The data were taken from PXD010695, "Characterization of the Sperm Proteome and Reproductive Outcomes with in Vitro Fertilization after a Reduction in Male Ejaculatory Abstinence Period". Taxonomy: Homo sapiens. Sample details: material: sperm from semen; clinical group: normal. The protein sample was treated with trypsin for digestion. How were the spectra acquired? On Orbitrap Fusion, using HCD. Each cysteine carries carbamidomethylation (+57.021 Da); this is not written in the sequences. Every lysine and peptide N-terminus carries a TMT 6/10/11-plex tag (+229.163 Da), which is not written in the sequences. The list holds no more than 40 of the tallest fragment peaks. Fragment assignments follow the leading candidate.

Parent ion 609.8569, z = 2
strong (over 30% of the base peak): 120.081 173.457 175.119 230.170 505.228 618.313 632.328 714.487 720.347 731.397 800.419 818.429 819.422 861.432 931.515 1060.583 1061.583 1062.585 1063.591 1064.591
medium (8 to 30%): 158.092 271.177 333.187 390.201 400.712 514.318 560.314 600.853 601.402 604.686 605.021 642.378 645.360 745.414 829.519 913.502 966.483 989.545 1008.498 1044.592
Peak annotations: 175.119 (y1), 601.402 (y5), 714.487 (y6), 829.519 (y7), 390.201 (b1), 505.228 (b2), 618.313 (b3), 731.397 (b4), 818.429 (b5), 931.515 (b6), 1044.592 (b7), 158.092 (y1-NH3), 271.177 (y2-NH3), 800.419 (b5-H2O), 913.502 (b6-H2O), 600.853 (parent-H2O++), 230.170 (cleaved tag)
Match: CDILSILR
Chance of being right: 99%
PTMs: only the fixed ones
Calculated mass: 1217.7005 Da
Intensity explained: 43%
Cleavages seen: 7 of 7